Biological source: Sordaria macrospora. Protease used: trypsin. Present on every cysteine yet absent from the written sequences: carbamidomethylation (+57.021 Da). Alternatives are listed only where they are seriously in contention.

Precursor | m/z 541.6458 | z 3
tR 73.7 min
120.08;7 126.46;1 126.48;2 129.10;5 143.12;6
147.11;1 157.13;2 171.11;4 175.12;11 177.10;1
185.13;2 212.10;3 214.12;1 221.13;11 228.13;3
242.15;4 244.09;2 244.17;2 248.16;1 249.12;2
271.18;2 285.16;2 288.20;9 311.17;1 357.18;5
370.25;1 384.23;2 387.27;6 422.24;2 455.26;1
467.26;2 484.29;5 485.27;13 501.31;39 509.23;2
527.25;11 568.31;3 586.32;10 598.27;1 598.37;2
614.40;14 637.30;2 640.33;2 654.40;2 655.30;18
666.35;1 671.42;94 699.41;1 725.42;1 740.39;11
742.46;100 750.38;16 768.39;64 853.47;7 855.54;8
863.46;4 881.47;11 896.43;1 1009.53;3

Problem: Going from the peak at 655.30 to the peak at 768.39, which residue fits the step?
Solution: gap=113.09; residue=leucine or isoleucine (L/I); residue mass=113.08

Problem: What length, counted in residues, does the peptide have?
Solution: Length: 16 residues.

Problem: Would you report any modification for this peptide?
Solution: Affirmative: cyclisation to pyroglutamate on the N-terminus.

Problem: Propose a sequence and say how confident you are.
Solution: (pyro)-QATKDAGLIAGLNVLR
Estimated confidence: 0.99

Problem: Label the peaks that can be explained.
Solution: 143.12 (int. GL-28), 157.13 (int. IA-28), 171.11 (int. GL), 175.12 (y1), 185.13 (int. IA), 214.12 (int. NV), 228.13 (int. LN), 242.15 (int. AGL), 244.09 (int. DAG), 271.18 (y2-17), 285.16 (int. GLN), 288.20 (y2), 357.18 (int. DAGL), 370.25 (y3-17), 384.23 (int. GLNV), 387.27 (y3), 484.29 (y4-17), 501.31 (y4), 509.23 (b5-18), 527.25 (b5), 614.40 (y5), 637.30 (b7-18), 654.40 (y6-17), 655.30 (b7), 671.42 (y6), 725.42 (y7-17), 740.39 (a8), 742.46 (y7), 750.38 (b8-18), 768.39 (b8), 855.54 (y8), 863.46 (b9-18), 881.47 (b9), 1009.53 (b11)

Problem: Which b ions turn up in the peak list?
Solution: b5, b7, b8, b9 and b11.

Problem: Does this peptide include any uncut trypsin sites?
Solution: The number of missed sites is 1: after K4.

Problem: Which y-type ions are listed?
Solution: y1, y2, y3, y4, y5, y6, y7 and y8.

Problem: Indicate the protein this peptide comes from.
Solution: Heat shock protein 70 (SMACR_08900, A0A8S8ZGZ7), residues 154 to 169.